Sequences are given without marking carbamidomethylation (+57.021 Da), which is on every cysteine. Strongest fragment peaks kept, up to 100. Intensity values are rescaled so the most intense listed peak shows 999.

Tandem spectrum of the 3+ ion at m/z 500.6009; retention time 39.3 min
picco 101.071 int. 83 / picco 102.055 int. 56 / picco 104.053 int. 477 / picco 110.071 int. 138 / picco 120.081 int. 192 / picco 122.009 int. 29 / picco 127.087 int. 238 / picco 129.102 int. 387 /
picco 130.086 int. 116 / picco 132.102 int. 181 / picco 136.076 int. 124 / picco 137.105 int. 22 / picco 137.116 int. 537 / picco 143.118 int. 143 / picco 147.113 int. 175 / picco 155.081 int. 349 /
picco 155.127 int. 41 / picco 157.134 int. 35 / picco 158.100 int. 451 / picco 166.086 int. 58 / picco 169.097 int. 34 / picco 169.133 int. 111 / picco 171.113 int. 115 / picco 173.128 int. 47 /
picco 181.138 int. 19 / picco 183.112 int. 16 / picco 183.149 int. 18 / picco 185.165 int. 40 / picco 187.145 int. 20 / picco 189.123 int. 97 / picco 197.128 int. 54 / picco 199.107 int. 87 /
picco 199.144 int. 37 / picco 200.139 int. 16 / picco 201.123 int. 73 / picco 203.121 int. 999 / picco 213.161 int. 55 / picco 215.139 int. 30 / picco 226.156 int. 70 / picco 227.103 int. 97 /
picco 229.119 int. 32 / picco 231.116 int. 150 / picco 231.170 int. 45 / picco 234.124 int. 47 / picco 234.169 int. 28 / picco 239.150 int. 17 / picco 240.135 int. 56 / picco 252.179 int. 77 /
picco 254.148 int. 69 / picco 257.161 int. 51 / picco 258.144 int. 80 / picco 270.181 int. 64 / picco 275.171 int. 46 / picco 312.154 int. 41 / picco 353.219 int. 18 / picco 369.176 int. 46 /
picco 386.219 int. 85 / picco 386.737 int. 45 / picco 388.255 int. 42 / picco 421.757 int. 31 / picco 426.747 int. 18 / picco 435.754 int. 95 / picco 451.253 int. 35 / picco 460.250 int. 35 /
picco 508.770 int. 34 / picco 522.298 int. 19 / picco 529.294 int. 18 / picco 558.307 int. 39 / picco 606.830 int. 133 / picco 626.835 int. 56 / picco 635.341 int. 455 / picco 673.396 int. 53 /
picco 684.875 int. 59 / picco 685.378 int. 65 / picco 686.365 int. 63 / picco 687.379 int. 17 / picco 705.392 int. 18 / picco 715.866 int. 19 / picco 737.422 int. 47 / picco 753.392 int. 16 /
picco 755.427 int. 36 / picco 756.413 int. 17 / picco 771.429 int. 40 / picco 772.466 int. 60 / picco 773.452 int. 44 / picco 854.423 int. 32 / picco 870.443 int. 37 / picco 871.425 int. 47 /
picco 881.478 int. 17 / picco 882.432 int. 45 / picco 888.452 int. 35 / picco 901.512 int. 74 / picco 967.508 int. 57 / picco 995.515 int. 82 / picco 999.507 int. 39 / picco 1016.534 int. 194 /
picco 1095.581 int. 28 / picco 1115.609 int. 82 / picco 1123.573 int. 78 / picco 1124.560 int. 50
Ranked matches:
1) MVGPVDEVRELQK [99%]
Modifications: none
Elemental formula: C64H110N18O21S
Calculated monoisotopic mass: 1498.7814 Da
Precursor error: -0.3 ppm
Bond coverage: 11 of 12
Source protein: Cathepsin D (CTSD, P07339)
Species: Homo sapiens
Order taken from the database: R9-E10
Fragment ions: 101.071 [Imm-Q] | 102.055 [Imm-E] | 104.053 [Imm-M] | 129.102 [y1-H2O] | 130.086 [y1-NH3] | 147.113 [y1] | 203.121 [a2] | 231.116 [b2] | 254.148 [internal VGP] | 257.161 [y2-H2O] | 258.144 [y2-NH3] | 275.171 [y2] | 312.154 [internal PVD] | 353.219 [internal VGPV] | 369.176 [internal GPVD] | 386.737 [y6++] | 388.255 [y3] | 451.253 [y7++] | 508.770 [y8++] | 558.307 [y9++] | 606.830 [y10++] | 626.835 [y11-NH3++] | 635.341 [y11++] | 673.396 [y5] | 684.875 [y12++] | 685.378 [y12++ isotope] | 772.466 [y6] | 901.512 [y7] | 999.507 [y8-NH3] | 1016.534 [y8] | 1115.609 [y9]

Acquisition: Organism(s): Homo sapiens. Fragment ions were generated by HCD.